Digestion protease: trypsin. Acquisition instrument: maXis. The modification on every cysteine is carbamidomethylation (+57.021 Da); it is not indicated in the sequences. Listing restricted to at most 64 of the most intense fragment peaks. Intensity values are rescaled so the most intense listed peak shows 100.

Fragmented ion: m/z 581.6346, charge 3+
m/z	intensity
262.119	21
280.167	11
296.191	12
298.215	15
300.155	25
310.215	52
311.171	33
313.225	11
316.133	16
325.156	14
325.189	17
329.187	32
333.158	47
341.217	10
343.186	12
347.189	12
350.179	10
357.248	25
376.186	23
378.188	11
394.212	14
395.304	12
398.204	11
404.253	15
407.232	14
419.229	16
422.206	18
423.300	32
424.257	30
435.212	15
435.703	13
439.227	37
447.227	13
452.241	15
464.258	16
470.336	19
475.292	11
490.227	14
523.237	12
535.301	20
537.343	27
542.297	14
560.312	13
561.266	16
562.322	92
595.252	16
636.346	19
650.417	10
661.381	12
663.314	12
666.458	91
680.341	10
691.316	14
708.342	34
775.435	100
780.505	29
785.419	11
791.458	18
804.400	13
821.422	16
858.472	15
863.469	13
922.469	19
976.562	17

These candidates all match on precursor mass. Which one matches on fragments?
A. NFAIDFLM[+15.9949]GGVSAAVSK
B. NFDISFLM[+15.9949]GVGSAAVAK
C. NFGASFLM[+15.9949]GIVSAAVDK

NFAIDFLM[+15.9949]GGVSAAVSK, choice A.

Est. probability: 99%
Peak annotations: 775.435 y9, 562.322 y6, 333.158 b3, 708.342 b6, 300.155 int. AID, 376.186 int. IDF, 262.119 b2, 922.469 y10, 316.133 b3-NH3, 821.422 b7, 561.266 b5, 404.253 y4, 858.472 y10-CH4SO, 691.316 b6-NH3, 447.227 int. FAID, 804.400 b7-NH3, 661.381 y7, 475.292 y5, 680.341 a6